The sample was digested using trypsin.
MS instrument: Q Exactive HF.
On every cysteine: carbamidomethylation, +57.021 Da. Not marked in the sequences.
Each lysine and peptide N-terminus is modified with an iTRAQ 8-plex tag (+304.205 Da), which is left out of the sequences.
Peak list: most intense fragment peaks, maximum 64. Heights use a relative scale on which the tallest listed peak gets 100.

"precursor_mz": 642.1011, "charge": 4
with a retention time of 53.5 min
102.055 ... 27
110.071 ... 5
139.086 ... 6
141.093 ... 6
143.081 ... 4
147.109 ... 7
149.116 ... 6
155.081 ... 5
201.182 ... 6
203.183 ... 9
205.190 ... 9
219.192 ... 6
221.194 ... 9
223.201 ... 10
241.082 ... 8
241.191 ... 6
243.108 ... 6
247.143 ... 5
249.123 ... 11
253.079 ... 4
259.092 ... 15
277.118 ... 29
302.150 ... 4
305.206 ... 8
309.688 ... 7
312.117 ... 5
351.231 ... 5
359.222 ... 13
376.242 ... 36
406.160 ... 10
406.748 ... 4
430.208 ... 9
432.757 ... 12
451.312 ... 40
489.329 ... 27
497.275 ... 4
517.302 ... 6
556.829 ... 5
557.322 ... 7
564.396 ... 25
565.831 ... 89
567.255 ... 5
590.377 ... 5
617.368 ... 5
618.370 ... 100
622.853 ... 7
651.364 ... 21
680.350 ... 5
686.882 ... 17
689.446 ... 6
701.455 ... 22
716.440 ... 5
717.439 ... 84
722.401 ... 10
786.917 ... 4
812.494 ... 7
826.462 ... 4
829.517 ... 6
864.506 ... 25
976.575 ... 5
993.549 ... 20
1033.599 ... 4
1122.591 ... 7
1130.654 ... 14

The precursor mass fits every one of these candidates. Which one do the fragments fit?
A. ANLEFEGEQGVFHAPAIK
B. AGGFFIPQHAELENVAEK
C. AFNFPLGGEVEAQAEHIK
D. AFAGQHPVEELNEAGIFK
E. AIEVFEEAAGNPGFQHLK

AIEVFEEAAGNPGFQHLK (E). Match counts for b and y ions: 3 for A, 8 for B, 5 for C, 2 for D and 22 for E.

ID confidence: confident, 99%
Assignments: imm. E = 102.06, imm. H = 110.07, int(AA) = 143.08, int(PG) = 155.08, int(EE-H2O) = 241.08, int(AGN) = 243.11, int(VF) = 247.14, int(FE-CO) = 249.12, int(EE) = 259.09, int(FE) = 277.12, int(PGF) = 302.15, y3++ = 351.23, b1+ = 376.24, int(FEE) = 406.16, y4-NH3++ = 406.75, int(PGFQ) = 430.21, y1+ = 451.31, b2+ = 489.33, y6++ = 517.30, y7-NH3++ = 557.32, y2+ = 564.40, y7++ = 565.83, a3+ = 590.38, b3+ = 618.37, y8++ = 622.85, y9++ = 651.36, int(PGFQHL) = 680.35, y10++ = 686.88, a4+ = 689.45, y3+ = 701.46, b4+ = 717.44, y11++ = 722.40, y12++ = 786.92, y4-NH3+ = 812.49, y4+ = 829.52, b5+ = 864.51, y5+ = 976.58, b6+ = 993.55, y6+ = 1033.60, b7+ = 1122.59, y7+ = 1130.65